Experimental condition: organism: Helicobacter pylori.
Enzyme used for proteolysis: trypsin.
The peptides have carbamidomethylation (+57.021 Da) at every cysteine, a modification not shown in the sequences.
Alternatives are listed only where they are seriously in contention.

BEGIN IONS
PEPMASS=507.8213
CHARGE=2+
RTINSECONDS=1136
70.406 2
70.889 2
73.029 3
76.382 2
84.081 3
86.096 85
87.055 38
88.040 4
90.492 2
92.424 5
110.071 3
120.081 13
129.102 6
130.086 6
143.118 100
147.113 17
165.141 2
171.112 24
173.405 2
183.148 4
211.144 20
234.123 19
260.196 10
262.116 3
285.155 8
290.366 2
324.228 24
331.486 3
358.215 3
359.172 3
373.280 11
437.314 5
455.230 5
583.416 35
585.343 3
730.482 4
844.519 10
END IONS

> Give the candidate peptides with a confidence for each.
GLNFPIIIK
Probability: 0.99

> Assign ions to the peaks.
143.118 is a2, 86.096 is immonium L/I, 87.055 is immonium N, 583.416 is y5, 324.228 is internal-PII, 171.112 is b2, 211.144 is internal-PI, 234.123 is internal-NF-CO, 147.113 is y1, 120.081 is immonium F, 373.280 is y3, 260.196 is y2, 844.519 is y7, 285.155 is b3, 130.086 is y1-NH3, 129.102 is y1-H2O, 437.314 is internal-PIII, 730.482 is y6, 183.148 is internal-PI-CO, 359.172 is internal-NFP, 262.116 is internal-NF, 358.215 is internal-FPI, 84.081 is immonium K-NH3

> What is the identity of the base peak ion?
The peak at m/z 143.118 comes from a2, that is, the first 2 residues (GL), charge 1+, minus CO.

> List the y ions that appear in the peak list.
y1, y2, y3, y5, y6 and y7.